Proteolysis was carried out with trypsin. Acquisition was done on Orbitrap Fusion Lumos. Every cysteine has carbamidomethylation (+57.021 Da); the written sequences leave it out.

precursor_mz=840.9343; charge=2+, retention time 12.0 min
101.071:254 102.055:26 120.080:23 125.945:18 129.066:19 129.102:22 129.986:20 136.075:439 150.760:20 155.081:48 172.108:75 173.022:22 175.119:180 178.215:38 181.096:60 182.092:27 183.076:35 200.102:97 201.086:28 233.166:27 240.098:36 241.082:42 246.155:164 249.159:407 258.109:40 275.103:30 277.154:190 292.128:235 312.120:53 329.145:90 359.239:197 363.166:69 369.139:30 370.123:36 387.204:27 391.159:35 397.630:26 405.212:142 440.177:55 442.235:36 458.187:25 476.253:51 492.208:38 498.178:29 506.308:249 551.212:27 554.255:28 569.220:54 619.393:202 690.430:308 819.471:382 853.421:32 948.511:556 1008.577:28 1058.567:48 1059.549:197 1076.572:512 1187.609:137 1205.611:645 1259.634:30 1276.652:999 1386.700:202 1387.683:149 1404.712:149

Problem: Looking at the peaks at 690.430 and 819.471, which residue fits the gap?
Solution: Subtraction gives 129.041, which matches the residue mass of glutamate (E) (129.043).

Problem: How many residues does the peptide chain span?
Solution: Length: 14 residues.

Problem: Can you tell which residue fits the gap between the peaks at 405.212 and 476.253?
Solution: The spacing of 71.041 matches alanine (A), whose residue mass is 71.037.

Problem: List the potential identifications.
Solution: LYQAEQEEALFIAR
Match confidence: 99%

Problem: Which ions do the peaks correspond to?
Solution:
- y1, 175.119
- y2, 246.155
- y3, 359.239
- y4, 506.308
- y5, 619.393
- y6, 690.430
- y7, 819.471
- y8, 948.511
- y9, 1076.572
- y10, 1205.611
- y11, 1276.652
- y12, 1404.712
- b2, 277.154
- b3, 405.212
- b4, 476.253
- y9-H2O, 1058.567
- y9-NH3, 1059.549
- y10-H2O, 1187.609
- y11-NH3, 1259.634
- y12-H2O, 1386.700
- y12-NH3, 1387.683
- b3-H2O, 387.204
- a2, 249.159
- int. QA-CO, 172.108
- int. AE-H2O, 183.076
- int. QA, 200.102
- int. AE, 201.086
- int. EQ-H2O, 240.098
- int. EQ, 258.109
- int. YQ, 292.128
- int. QAE, 329.145
- int. YQA, 363.166
- int. AEQE, 458.187
- int. YQAE, 492.208
- imm. Q, 101.071
- imm. E, 102.055
- imm. F, 120.080
- imm. Y, 136.075

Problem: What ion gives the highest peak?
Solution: The signal at m/z 1276.652 is annotated y11: the last 11 residues (AEQEEALFIAR), charge 1+.